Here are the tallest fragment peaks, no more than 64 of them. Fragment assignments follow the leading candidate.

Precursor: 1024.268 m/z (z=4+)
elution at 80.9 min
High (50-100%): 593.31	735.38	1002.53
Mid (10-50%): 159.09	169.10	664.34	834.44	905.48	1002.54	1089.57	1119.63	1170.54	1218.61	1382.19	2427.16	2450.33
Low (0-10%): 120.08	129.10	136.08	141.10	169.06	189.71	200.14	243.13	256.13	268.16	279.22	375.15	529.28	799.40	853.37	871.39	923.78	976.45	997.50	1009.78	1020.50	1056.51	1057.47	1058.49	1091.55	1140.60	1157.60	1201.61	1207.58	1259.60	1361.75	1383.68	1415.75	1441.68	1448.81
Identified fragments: y5 593.31; y6 664.34; y7 735.38; y8 834.44; y9 905.48; y10 1002.53; y11 1089.57; y12 1218.61; y24 2450.33; b7 871.39; b8 1057.47; b9 1170.54; b21 2427.16; b25^2+ 1382.19; b7-H2O 853.37; int. PA-CO 141.10; int. PA 169.10; int. IE 243.13; int. SPA 256.13; int. PAV 268.16; imm(Y) 136.08; imm(W) 159.09
Shortlist:
* LPEEWSQ[Deamidated]WLGGSSWPGYVRPLPPAAIESPAVAAPAYSR (80%)
Precursor neutral mass: 4093.043 Da

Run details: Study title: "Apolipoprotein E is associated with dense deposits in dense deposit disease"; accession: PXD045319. This one is from Homo sapiens. Enzyme: trypsin.